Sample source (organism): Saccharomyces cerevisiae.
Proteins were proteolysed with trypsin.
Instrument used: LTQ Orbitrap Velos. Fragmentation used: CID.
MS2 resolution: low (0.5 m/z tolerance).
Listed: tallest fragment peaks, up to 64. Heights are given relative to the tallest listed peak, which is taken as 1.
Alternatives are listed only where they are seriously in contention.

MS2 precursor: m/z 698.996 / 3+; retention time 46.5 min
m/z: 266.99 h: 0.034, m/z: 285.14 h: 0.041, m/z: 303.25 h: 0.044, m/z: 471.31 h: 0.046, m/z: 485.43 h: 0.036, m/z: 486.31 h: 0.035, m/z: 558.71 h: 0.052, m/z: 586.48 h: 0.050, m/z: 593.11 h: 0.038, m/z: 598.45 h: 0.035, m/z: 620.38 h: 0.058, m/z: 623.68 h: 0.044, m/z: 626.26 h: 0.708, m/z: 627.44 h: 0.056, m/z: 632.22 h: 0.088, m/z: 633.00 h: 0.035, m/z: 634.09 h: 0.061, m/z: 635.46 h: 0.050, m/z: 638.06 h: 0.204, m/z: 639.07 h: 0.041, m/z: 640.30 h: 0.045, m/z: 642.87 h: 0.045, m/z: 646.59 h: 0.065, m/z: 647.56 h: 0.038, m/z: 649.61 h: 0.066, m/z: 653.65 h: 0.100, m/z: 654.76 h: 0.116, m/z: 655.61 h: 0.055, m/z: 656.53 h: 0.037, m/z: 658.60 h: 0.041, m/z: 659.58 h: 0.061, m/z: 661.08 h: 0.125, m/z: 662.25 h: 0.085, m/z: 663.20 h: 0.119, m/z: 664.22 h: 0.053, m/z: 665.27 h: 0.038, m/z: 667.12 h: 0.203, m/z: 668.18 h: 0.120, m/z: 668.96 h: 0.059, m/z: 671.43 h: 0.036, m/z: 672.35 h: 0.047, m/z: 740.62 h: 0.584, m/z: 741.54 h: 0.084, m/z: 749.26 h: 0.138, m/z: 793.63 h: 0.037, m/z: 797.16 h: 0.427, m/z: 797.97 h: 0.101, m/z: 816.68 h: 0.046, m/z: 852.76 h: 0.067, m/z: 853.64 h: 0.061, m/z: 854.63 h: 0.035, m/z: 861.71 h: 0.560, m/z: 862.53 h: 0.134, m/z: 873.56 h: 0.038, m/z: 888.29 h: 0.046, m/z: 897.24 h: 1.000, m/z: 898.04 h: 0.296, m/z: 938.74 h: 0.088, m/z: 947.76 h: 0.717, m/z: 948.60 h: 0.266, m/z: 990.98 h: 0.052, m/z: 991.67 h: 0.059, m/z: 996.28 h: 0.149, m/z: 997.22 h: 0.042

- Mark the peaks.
    632.22 y16+++
  661.08 y17+++
  667.12 y11++
  740.62 y12++
  797.16 y13++
  861.71 y14++
  897.24 y15++ or b16++
  938.74 y16-H2O++
  947.76 y16++
  990.98 y17++

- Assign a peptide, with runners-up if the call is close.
  NSTAEIFSEAHDDFVEKR
Match confidence: 0.99